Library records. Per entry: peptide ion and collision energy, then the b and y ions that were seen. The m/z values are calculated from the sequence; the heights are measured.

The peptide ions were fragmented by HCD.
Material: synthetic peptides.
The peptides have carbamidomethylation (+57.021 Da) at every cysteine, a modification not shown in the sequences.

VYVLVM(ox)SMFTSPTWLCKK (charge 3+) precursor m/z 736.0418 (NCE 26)
147.113(23.00) (y1),
263.139(52.98) (b2),
362.207(27.00) (b3),
435.238(6.00) (y3),
475.292(11.00) (b4),
743.365(10.00) (y12^2+),
816.883(46.00) (y13^2+),
866.417(50.98) (y14^2+),
922.959(70.02) (y15^2+),
932.502(15.00) (y7),
972.493(100.00) (y16^2+),
1019.534(10.00) (y8),
1030.506(6.00) (b17^2+),
1054.025(18.99) (y17^2+),
1120.582(7.00) (y9)

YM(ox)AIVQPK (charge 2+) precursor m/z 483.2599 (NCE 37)
147.113(11.00) (y1),
244.166(100.00) (y2),
311.106(26.00) (b2),
372.224(9.00) (y3),
382.143(15.00) (b3),
471.293(16.00) (y4),
495.227(3.00) (b4),
584.377(9.00) (y5),
655.414(23.00) (y6),
802.449(3.00) (y7)

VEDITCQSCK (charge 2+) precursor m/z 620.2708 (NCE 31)
147.113(5.00) (y1),
229.118(43.99) (b2),
307.143(9.00) (y2),
344.145(54.98) (b3),
392.160(4.00) (y6^2+),
394.175(16.00) (y3),
457.229(2.00) (b4),
522.234(10.00) (y4),
558.277(2.00) (b5),
682.265(32.01) (y5),
783.312(83.98) (y6),
896.396(25.00) (y7),
1011.423(100.00) (y8),
1140.466(22.00) (y9)